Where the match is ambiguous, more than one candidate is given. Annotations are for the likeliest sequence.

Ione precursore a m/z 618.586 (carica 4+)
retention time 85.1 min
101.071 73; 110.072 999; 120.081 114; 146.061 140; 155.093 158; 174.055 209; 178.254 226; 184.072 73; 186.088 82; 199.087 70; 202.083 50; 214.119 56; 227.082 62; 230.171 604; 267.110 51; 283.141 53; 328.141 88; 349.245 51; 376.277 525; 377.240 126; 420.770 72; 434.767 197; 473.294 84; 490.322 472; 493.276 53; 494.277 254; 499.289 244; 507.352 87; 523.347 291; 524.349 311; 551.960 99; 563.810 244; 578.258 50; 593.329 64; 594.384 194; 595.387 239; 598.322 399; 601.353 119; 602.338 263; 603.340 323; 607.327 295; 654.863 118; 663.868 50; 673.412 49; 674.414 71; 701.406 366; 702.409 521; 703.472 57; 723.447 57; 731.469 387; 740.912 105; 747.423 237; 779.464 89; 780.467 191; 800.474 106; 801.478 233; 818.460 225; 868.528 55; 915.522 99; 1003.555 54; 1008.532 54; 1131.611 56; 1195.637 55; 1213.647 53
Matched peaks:
376.277,y1
747.423,y4
818.460,y5
1008.532,y6
377.240,b1
490.322,b2
731.469,b4
868.528,b5
434.767,b5^2+
499.289,b6^2+
563.810,b7^2+
1213.647,b8
607.327,b8^2+
663.868,b9^2+
551.960,b11^3+
473.294,y2-17
601.353,b3-17
1195.637,b8-18
598.322,b8-18^2+
654.863,b9-18^2+
349.245,a1
703.472,a4
267.110,int. HE
328.141,int. HW[Trp->Kynurenin]
101.071,imm(Q)
110.072,imm(H)
120.081,imm(F)
230.171,intact tag
Possible identities: {"[TMT6plex]-FIQLHEESIHW[Trp->Kynurenin]AEQNK[TMT6plex]": "90%"}
Modifications: a TMT 6/10/11-plex tag on the N-terminus, oxidation to kynurenine on W11 and a TMT 6/10/11-plex tag on K16 | Calculated mass: 2470.3011 Da | Intensity explained: 53% | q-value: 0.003 | Protein: Aliphatic sulfonates family ABC transporter, periplsmic ligand-binding protein (Dhaf_3641, B8FQX1) | Residues the ladder does not order: Q3-L4, E13-N15

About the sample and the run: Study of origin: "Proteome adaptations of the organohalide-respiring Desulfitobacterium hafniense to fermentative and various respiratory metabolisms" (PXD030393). Sample organism: Desulfitobacterium hafniense DCB-2. Sample conditions: strain: DCB-2; material: cells; extract: OFF-Gel peptide fraction; fraction: 05. The protease here was trypsin. Fragmentation was carried out by HCD, with Orbitrap Fusion Lumos as the instrument.